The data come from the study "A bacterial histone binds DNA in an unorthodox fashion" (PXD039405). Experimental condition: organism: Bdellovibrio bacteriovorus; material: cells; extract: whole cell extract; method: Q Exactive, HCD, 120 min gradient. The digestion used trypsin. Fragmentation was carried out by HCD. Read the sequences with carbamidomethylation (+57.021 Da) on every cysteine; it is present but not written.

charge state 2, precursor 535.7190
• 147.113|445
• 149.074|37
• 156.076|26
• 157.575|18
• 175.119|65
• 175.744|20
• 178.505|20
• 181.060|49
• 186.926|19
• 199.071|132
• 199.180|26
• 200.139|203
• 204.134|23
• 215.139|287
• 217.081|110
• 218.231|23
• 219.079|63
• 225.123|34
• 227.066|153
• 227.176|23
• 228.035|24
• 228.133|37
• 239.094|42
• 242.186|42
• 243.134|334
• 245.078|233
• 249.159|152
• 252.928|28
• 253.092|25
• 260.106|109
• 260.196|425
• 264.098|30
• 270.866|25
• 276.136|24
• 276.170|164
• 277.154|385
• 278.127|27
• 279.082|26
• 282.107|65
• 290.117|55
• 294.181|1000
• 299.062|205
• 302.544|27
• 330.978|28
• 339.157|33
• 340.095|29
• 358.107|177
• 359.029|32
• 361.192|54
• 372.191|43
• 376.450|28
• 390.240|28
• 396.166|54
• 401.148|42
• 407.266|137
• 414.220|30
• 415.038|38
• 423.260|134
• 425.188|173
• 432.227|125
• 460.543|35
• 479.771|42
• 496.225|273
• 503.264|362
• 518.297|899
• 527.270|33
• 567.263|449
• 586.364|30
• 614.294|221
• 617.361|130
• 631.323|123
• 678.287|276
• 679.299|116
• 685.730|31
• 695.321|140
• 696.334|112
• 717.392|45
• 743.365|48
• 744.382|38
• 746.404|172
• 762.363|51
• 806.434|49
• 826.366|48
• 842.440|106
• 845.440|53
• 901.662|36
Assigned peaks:
* 147.113 = y1 +K
* 425.188 = y3 +MM(+15.99)
* 496.225 = y4 +A
* 567.263 = y5 +A
* 695.321 = y6 +Q
* 826.366 = y7 +M
* 245.078 = b2 +ED
* 276.136 = y2-18
* 361.192 = y3-64
* 432.227 = y4-64
* 503.264 = y5-64
* 631.323 = y6-64
* 762.363 = y7-64
* 227.066 = b2-18
* 358.107 = b3-18
* 217.081 = a2
Top hit: EDMQAAMM(+15.99)K [0.80] or EDMQAAM(+15.99)MK [0.20]
Too few site-determining ions to place the modification firmly.
Neutral mass: 1069.423 Da